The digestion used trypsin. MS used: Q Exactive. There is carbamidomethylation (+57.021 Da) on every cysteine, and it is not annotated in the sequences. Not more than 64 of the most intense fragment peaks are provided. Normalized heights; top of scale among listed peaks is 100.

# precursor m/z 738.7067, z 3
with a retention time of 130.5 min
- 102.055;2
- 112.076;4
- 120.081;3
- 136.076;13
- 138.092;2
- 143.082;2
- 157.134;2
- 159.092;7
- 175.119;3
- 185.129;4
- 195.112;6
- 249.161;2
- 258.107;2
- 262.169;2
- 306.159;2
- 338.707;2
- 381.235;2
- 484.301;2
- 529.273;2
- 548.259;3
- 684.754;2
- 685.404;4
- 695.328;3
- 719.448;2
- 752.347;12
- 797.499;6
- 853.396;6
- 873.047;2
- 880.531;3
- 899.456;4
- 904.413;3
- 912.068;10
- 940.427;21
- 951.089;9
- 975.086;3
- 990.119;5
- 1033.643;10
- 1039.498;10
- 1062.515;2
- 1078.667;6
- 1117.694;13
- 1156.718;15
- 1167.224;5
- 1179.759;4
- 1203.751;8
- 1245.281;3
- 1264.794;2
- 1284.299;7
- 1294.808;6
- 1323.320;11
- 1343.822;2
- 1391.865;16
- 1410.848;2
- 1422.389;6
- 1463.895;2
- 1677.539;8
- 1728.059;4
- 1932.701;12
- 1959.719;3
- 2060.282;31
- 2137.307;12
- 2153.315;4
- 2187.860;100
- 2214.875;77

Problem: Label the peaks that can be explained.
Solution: 175.119 [y1 +R], 306.159 [y2 +M], 548.259 [y4 +NQ], 695.328 [y5 +F], 752.347 [y6 +G], 853.396 [y7 +T], 940.427 [y8 +S], 1039.498 [y9 +V], 185.129 [b2 +LA], 529.273 [b5 +WTG], 899.456 [b8 +IQE], 1062.515 [b9 +Y], 157.134 [a2], 102.055 [imm(E)], 120.081 [imm(F)], 136.076 [imm(Y)], 159.092 [imm(W)]

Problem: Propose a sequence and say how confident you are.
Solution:
- LAWTGIQEYLVSTGFNQMR [99%]